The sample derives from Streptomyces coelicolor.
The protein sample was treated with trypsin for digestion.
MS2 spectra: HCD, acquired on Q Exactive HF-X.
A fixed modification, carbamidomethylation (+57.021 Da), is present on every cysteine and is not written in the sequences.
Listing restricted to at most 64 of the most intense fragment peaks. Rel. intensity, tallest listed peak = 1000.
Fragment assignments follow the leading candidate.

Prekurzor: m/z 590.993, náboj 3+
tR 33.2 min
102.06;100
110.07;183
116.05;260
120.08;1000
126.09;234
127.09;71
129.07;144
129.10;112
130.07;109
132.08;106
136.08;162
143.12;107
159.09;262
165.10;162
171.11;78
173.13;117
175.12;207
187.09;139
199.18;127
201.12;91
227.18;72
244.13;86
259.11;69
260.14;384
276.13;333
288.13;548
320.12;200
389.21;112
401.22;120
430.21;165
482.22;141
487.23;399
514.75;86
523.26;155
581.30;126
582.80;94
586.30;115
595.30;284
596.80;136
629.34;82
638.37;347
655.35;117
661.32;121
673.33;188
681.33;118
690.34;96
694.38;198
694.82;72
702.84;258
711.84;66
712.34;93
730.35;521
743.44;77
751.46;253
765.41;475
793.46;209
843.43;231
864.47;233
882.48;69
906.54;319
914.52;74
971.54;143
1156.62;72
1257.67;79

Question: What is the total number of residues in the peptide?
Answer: Peptide length = 17 residues.

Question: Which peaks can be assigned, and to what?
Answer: H immonium 110.07, Y immonium 136.08, W immonium 159.09, y1 175.12, a2 260.14, b2 288.13, b3 401.22, y13^2 629.34, y6 638.37, y7 751.46, y8 914.52, y9 971.54, y12 1156.62, y13 1257.67

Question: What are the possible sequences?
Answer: TWLITGGAGYIGAHVVR, very strong

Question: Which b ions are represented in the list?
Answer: b2 and b3.

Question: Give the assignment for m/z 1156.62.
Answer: m/z 1156.62, ion y12, the last 12 residues (GGAGYIGAHVVR), charge 1+.

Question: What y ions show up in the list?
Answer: y1, y6, y7, y8, y9, y12 and y13.